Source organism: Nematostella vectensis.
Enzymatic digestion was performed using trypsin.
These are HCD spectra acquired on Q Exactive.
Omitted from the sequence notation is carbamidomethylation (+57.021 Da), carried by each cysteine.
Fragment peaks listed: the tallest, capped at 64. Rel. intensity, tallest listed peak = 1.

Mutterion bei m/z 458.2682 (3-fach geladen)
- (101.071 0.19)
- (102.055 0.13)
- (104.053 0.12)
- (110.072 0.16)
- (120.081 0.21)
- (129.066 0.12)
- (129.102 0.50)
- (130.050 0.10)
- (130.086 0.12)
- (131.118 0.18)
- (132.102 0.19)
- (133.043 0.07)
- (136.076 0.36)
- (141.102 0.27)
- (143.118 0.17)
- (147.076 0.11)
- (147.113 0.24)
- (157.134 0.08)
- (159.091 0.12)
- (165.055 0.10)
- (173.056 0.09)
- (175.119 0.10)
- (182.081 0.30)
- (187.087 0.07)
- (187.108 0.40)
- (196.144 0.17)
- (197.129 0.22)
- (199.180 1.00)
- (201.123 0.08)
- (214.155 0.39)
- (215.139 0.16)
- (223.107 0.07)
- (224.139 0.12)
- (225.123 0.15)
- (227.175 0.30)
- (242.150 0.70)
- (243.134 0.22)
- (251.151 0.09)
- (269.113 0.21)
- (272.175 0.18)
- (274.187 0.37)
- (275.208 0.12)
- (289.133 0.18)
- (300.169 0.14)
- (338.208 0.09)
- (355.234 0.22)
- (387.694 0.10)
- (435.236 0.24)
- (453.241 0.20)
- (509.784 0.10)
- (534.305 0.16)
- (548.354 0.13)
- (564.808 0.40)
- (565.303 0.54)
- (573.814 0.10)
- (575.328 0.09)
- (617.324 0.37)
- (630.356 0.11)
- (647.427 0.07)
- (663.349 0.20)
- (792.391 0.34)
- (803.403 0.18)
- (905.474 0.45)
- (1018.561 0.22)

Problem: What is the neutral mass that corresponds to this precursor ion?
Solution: In daltons, 1371.783, from (m/z − 1.00728) × 3.

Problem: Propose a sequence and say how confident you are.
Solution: ILQILEEVCKK, 0.99

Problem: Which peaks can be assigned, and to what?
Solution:
* 101.071 = immonium Q
* 102.055 = immonium E
* 129.102 = y_1-H2O
* 130.086 = y_1-NH3
* 133.043 = immonium C(cam)
* 147.113 = y_1
* 199.180 = a_2
* 227.175 = b_2
* 275.208 = y_2
* 338.208 = b_3-NH3
* 355.234 = b_3
* 387.694 = y_6-H2O(2+)
* 435.236 = y_3
* 453.241 = y_7(2+)
* 509.784 = y_8(2+)
* 534.305 = y_4
* 564.808 = y_9-H2O(2+)
* 565.303 = y_9-NH3(2+)
* 573.814 = y_9(2+)
* 630.356 = y_10(2+)
* 663.349 = y_5
* 792.391 = y_6
* 905.474 = y_7
* 1018.561 = y_8

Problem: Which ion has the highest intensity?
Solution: Identity of m/z 199.180: a_2 - the first 2 residues (IL), charge 1+, minus CO.

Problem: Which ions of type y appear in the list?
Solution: y1, y2, y3, y4, y5, y6, y7, y8, y9 and y10.

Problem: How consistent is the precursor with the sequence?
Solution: Calc. m/z 458.2671, error +2.3 ppm.